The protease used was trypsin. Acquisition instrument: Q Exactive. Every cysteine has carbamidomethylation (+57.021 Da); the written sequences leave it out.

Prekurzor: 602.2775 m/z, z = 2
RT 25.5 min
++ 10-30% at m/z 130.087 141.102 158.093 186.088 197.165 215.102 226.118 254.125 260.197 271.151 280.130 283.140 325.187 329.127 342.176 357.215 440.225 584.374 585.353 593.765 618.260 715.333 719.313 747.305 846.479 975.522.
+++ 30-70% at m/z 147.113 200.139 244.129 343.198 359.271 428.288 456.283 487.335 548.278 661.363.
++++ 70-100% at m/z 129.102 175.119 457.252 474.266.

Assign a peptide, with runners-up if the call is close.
{"NRW(+31.99)EEPGQR": "probable"}

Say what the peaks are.
y1-NH3 158.09, y1 175.12, b2-NH3 254.13, b2 271.15, internal-PGQ 283.14, y4-NH3 440.23, y4 457.25, prec-NH3++ 593.77, b4 618.26, y6 715.33, a5 719.31, b5 747.31

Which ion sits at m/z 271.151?
The m/z 271.151 peak is b2, meaning the first 2 residues (NR), charge 1+.